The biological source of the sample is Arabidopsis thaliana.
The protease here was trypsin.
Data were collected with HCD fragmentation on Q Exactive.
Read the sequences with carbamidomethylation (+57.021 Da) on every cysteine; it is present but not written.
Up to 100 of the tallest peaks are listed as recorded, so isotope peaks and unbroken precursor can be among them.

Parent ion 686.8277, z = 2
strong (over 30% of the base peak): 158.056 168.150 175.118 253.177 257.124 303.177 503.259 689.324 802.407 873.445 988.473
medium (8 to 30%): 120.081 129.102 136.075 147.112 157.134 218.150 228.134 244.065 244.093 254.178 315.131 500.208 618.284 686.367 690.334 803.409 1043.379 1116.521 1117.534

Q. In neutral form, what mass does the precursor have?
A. Subtract 1.00728 from the m/z and multiply the result by 2: 1371.641 Da.

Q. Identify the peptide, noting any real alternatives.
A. [Carbamyl]-NVQDAIADAEQR
P(correct): 0.90

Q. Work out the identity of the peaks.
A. 158.056 is b1+, 689.324 is y6+, 988.473 is y9+, 257.124 is b2+, 503.259 is y4+, 303.177 is y2+, 175.118 is y1+, 873.445 is y8+, 802.407 is y7+, 618.284 is y5+, 1116.521 is y10+, 228.134 is internal VQ, 500.208 is b4+, 244.093 is internal QD, 1117.534 is y10+ iso1, 315.131 is internal QDA, 803.409 is y7+ iso1